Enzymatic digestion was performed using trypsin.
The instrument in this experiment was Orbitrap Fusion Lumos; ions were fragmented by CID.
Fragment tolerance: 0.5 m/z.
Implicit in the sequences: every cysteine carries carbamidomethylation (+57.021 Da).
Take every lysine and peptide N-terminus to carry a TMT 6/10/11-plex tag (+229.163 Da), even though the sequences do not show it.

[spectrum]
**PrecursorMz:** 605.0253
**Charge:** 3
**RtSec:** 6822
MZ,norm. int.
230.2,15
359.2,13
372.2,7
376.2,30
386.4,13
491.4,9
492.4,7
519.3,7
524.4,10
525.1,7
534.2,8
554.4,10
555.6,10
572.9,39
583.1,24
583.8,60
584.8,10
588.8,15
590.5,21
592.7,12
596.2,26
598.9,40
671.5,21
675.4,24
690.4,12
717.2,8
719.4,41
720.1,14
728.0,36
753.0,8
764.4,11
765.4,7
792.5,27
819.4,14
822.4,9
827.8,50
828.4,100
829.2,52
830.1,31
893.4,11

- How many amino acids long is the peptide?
  10 residues in total.

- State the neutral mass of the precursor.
  Computed: 1812.054 Da. Method: (m/z − 1.00728) × 3.

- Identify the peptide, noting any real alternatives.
  EISFGTTKDK
Certainty: confident

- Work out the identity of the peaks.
  b(1) (359.2), y(1) (376.2), y(2) (491.4), y(6)++ (554.4), p-H2O+++ (598.9), y(8)++ (671.5), b(9)++ (719.4), y(9)++ (728.0)

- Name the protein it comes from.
  T-complex protein 1 subunit epsilon (Cct5, Q68FQ0), residues 361 to 370.